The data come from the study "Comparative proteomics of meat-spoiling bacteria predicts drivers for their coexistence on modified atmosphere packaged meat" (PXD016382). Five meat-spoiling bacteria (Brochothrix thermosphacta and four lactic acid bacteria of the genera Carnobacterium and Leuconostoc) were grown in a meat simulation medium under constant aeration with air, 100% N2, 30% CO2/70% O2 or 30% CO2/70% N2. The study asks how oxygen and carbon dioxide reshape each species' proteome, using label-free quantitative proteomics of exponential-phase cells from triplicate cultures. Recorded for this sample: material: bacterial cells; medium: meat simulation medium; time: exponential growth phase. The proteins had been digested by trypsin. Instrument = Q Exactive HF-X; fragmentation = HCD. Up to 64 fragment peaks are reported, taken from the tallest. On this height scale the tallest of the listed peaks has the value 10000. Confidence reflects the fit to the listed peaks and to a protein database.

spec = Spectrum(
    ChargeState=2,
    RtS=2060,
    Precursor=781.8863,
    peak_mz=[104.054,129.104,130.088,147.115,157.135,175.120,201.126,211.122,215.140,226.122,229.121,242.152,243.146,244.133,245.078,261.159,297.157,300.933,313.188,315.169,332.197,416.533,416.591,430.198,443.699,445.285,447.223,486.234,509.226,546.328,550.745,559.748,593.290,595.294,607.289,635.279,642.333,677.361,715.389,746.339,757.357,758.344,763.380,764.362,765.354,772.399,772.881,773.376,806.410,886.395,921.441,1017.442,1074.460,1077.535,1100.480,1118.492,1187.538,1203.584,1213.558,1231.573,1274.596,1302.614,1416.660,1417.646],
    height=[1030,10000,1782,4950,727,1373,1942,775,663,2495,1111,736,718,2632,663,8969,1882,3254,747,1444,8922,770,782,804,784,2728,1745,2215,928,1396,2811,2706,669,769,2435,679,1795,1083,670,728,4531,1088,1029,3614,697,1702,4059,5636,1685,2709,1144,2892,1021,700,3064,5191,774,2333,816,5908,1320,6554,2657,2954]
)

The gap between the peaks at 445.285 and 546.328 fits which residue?
The residue matching the gap of 101.043 is threonine (T), residue mass 101.048.

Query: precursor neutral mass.
Neutral mass: 1561.758 Da; formula: (m/z − 1.00728) × 2.

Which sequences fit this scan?
AREEGVDEMTIANK (confidence 0.99)

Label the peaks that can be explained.
104.054 [imm. M]; 129.104 [y1-H2O]; 130.088 [y1-NH3]; 147.115 [y1]; 211.122 [b2-NH3]; 215.140 [internal-TI]; 243.146 [y2-H2O]; 244.133 [y2-NH3]; 245.078 [internal-DE]; 261.159 [y2]; 315.169 [y3-NH3]; 332.197 [y3]; 443.699 [b8^2]; 445.285 [y4]; 486.234 [b4]; 509.226 [b9^2]; 546.328 [y5]; 550.745 [b10-H2O^2]; 559.748 [b10^2]; 607.289 [b11-H2O^2]; 642.333 [b6]; 677.361 [y6]; 757.357 [b7]; 772.881 [precursor-H2O^2]; 773.376 [precursor-NH3^2]; 806.410 [y7]; 886.395 [b8]; 921.441 [y8]; 1017.442 [b9]; 1077.535 [y10]; 1100.480 [b10-H2O]; 1118.492 [b10]; 1203.584 [a11]; 1213.558 [b11-H2O]; 1231.573 [b11]; 1302.614 [b12]; 1416.660 [b13]

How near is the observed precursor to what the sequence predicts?
The calculated m/z is 781.8776, so the error is +11.1 ppm.

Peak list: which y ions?
y1, y2, y3, y4, y5, y6, y7, y8 and y10.